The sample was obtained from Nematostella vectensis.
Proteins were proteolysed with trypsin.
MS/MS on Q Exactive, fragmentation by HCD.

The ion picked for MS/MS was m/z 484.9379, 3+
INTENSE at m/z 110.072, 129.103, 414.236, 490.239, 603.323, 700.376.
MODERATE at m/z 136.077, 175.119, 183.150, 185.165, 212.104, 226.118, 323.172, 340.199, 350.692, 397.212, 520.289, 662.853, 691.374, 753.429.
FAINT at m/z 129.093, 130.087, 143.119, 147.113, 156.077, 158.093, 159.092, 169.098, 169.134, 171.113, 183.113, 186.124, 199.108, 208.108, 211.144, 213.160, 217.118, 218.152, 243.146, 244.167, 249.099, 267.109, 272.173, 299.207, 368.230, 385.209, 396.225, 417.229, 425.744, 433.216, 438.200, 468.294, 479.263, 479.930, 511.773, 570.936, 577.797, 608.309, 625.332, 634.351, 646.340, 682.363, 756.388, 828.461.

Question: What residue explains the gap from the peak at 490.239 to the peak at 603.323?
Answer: The gap equals 113.084 and corresponds to leucine or isoleucine (L/I), which has a residue mass of 113.084.

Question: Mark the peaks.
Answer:
700.376 y7
490.239 y5
414.236 b4
603.323 y6
350.692 y7(2+)
520.289 y10(2+)
183.150 int(PL-CO)
340.199 int(PNK)
212.104 int(PN)
753.429 b7
662.853 y13(2+)
397.212 b4-NH3
175.119 y1
625.332 b6
211.144 int(PL)
199.108 b4-NH3(2+)
433.216 y4
511.773 y10-NH3(2+)
479.263 prec-NH3(3+)
243.146 int(NK)
171.113 int(GL)
186.124 b2
608.309 b6-NH3
143.119 int(GL-CO)
425.744 b8(2+)
396.225 b4-H2O
169.098 b2-NH3
208.108 y4-H2O(2+)
299.207 b3
158.093 y1-NH3
682.363 y7-H2O
577.797 y11(2+)
417.229 b8-NH3(2+)

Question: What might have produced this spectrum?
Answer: KGLDPNKPLGSNGR [almost certain]